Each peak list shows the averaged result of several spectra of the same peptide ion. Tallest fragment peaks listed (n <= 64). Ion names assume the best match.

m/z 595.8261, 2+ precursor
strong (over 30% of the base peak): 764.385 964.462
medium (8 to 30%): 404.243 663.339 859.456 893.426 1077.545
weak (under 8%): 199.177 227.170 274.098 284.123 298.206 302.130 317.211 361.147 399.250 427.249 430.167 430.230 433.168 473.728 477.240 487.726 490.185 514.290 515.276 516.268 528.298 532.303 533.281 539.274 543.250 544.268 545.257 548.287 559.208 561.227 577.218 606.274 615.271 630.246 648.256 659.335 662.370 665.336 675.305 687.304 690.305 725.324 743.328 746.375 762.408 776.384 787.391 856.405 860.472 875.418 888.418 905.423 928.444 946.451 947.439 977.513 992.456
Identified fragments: 199.177 [a2]; 227.170 [b2]; 284.123 [internal-AET-H2O]; 298.206 [b3]; 302.130 [internal-AET]; 317.211 [y3]; 361.147 [internal-TMQ]; 399.250 [a4]; 404.243 [y4]; 427.249 [b4]; 433.168 [internal-AETM]; 473.728 [y9-H2O++]; 490.185 [internal-ETMQ]; 514.290 [y5-H2O]; 515.276 [y5-NH3]; 528.298 [b5]; 532.303 [y5]; 539.274 [y10++]; 659.335 [b6]; 663.339 [y6]; 746.375 [y7-H2O]; 764.385 [y7]; 787.391 [b7]; 856.405 [b8-H2O]; 875.418 [y8-H2O]; 893.426 [y8]; 946.451 [y9-H2O]; 947.439 [y9-NH3]; 964.462 [y9]; 1077.545 [y10]
Putative peptide: LIAETMQSIGK
ID confidence: very strong, 99%
Mods: none; Chemical formula: C51H91N13O17S; Explained intensity: 73%; Bond coverage: 8 of 10

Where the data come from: Sample origin: Zea mays. Fragmentation: CID.